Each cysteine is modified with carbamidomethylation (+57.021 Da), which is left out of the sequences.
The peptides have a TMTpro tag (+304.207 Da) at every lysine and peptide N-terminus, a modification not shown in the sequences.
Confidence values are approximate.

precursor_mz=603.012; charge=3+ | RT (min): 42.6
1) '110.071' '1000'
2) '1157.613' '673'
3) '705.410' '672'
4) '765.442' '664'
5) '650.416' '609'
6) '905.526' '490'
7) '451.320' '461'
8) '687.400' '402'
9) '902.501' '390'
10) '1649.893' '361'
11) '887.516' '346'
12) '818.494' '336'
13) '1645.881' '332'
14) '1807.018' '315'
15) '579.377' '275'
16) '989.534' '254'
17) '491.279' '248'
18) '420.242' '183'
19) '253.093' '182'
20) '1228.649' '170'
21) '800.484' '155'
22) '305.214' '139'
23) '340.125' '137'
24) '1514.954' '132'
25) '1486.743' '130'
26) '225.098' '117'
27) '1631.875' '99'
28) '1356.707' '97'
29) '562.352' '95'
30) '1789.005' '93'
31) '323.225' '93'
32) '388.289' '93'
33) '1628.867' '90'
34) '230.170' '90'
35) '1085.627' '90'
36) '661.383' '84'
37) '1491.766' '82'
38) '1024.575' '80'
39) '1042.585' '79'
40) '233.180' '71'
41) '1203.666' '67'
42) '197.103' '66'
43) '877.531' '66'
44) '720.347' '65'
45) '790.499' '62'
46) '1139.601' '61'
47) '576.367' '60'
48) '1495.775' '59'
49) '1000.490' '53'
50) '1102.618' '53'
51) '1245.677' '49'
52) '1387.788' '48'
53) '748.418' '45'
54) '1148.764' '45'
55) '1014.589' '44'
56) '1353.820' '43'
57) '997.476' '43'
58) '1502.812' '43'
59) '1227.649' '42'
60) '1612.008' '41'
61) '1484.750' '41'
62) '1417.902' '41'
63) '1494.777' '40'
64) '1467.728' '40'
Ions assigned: y1 = 451.320 | y2 = 579.377 | y3 = 650.416 | y4 = 765.442 | y5 = 902.501 | y6 = 989.534 | y7 = 1102.618 | y8 = 1203.666 | y10 = 1387.788 | b1 = 420.242 | b2 = 491.279 | b4 = 705.410 | b5 = 818.494 | b6 = 905.526 | b7 = 1042.585 | b8 = 1157.613 | b9 = 1228.649 | b10 = 1356.707 | y2-17 = 562.352 | y4-17 = 748.418 | b4-18 = 687.400 | b5-18 = 800.484 | b6-18 = 887.516 | b7-18 = 1024.575 | b8-18 = 1139.601 | a3 = 576.367 | a5 = 790.499 | a6 = 877.531 | a7 = 1014.589 | p = 1807.018 | internal SH-28 = 197.103 | internal SH = 225.098 | internal HD = 253.093 | internal SHD = 340.125 | immonium H = 110.071 | cleaved tag = 305.214
Potential peptides: {"DALTLSHDAQK": "99%"}
Modifications: only the fixed ones
Formula: C66[13C]14H133N17[15N]4O25
Matched intensity: 79%
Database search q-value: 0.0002
Protein's organism: Rattus norvegicus
Observed mass: 1806.014 Da

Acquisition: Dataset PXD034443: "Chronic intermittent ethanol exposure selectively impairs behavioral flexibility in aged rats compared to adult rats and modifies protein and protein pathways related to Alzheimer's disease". Material from Rattus norvegicus was analysed. Sample conditions: material: hippocampus; time: aged (70 weeks old at start); tmt mix: ethanol gavage and water gavage rats; fraction: 24. Enzyme used for proteolysis: trypsin. MS/MS acquired on Q Exactive HF.